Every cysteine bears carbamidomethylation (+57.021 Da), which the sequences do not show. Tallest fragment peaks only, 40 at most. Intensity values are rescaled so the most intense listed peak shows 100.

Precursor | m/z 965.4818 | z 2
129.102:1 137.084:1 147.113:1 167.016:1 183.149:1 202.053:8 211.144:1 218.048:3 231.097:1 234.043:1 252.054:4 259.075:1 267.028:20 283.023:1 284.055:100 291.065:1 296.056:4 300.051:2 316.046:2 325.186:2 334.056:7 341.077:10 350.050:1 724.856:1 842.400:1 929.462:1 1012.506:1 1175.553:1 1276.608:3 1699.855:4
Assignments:
147.113 y1+
842.400 y7+
1012.506 y9+
1175.553 y10+
1276.608 y11+
1699.855 y15+
231.097 b2+
129.102 y1-H2O+
Proposed peptide: TEPLNVTYGIGKEEHDK - 0.90
Modified residues: none
Molecular formula: C84H132N22O30
Calculated monoisotopic mass: 1928.9480 Da
Precursor mass error: +0.6 ppm
Share of listed intensity explained: 8%
Cleavages seen: 6 of 16
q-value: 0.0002
Source protein: DNA repair nuclease APEX1 (apex1, A0MTA1)
Species: Danio rerio

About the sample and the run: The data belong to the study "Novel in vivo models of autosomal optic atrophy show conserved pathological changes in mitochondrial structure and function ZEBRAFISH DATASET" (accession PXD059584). The sample analysed here came from Danio rerio. Experimental condition: material: larval heads. Enzymatic digestion was performed using trypsin. Spectra from Q Exactive. Fragments with a clear isotope pattern were recalculated as singly charged ions.